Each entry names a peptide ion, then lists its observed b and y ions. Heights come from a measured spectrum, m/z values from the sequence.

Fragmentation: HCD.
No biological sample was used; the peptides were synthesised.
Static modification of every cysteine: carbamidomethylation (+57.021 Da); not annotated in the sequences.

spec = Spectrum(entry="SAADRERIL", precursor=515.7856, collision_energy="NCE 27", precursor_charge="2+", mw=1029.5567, mz=[132.1019,159.0764,230.1135,245.1860,343.7190,393.6963,401.2325,401.2871,436.7511,450.2383,472.2696,530.3297,630.2842], rel=[5.0,18.0,2.0,5.0,100.0,35.0,5.0,13.0,5.0,18.0,4.0,9.0,12.0], ann=["y1","b2","b3","y2","y5^2","b7^2","y6^2","y3","y7^2","b8^2","y8^2","y4","b6"])

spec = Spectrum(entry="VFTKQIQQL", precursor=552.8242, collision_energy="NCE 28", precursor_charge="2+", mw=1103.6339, mz=[132.1019,247.1441,260.1605,388.2191,423.2476,604.3453,717.4294,757.4567,845.4880,858.5043,1005.5728], rel=[60.9,64.1,62.5,10.9,18.8,28.1,46.9,21.9,76.6,100.0,23.4], ann=["y1","b2","y2","y3","b7^2","b5","b6","y6","b7","y7","y8"])

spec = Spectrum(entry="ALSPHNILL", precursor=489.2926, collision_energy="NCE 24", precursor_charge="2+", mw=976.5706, mz=[132.1019,185.1284,245.1860,272.1605,310.6612,367.2032,397.2320,423.7452,453.7740,506.2722,609.3719,620.3151,706.4246,733.3992,793.4567,846.4832,906.5407], rel=[65.0,62.0,35.0,16.0,2.0,40.0,8.0,36.0,6.0,2.0,22.0,9.0,22.0,100.0,68.0,60.0,2.0], ann=["y1","b2","y2","b3","b6^2","b7^2","y7^2","b8^2","y8^2","b5","y5","b6","y6","b7","y7","b8","y8"])

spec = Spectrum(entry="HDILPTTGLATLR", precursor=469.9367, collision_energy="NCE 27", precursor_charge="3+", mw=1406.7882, mz=[175.1190,253.0931,287.1896,288.2030,288.6606,339.1845,366.1772,366.2242,389.2507,460.2878,465.2744,479.2613,573.3719,630.3933,677.3617,731.4410,778.4094,832.4887,835.4308], rel=[7.0,9.0,2.0,5.0,6.0,3.0,21.0,5.0,34.0,100.0,5.0,85.0,28.0,69.0,9.0,30.0,3.0,7.0,30.0], ann=["y1","b2","y5^2","y2","b5^2","b6^2","b3","y7^2","y3","y4","y9^2","b4","y5","y6","b6","y7","b7","y8","b8"])

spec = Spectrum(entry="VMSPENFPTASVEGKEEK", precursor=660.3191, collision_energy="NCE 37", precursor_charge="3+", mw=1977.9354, mz=[147.1128,231.1162,276.1554,318.1482,360.1821,405.1980,409.7163,453.2324,533.2930,539.2748,587.8011,590.3144,661.3353,718.3568,719.3570,782.8781,818.4254,831.4045,905.4575,976.4946,1077.5422,1174.5950,1321.6635,1435.7063], rel=[14.0,51.0,15.0,13.0,2.0,7.0,2.0,8.0,4.0,3.0,25.0,53.0,7.0,3.0,49.0,2.0,16.0,9.0,34.0,29.0,25.0,100.0,12.0,6.0], ann=["y1","b2","y2","b3","y6^2","y3","y7^2","y8^2","y4","y10^2","y11^2","y5","y12^2","y13^2","y6","y14^2","y7","y15^2","y8","y9","y10","y11","y12","y13"])